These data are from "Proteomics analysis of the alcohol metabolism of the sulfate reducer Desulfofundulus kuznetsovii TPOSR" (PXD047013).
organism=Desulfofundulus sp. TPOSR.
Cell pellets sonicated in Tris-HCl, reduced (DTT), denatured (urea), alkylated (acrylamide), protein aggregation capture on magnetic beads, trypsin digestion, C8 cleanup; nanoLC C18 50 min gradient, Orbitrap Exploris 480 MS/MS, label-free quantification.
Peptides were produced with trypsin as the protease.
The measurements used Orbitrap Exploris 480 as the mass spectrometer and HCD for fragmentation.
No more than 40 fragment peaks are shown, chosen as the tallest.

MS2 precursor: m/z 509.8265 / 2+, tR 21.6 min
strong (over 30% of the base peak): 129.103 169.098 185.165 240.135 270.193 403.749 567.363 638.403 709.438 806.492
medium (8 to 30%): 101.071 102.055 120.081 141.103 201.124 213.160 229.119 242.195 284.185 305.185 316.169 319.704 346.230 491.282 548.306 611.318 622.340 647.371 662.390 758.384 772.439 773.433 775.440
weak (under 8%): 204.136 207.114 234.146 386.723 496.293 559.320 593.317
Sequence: VLPAAPVVPR [0.80]
Measured neutral mass: 1017.638 Da
Fragment matches: 141.103 [int PA-CO] | 169.098 [int PA] | 185.165 [a2] | 213.160 [b2] | 240.135 [int PAA] | 284.185 [y5++] | 319.704 [y6++] | 403.749 [y8++] | 567.363 [y5] | 638.403 [y6] | 709.438 [y7] | 806.492 [y8]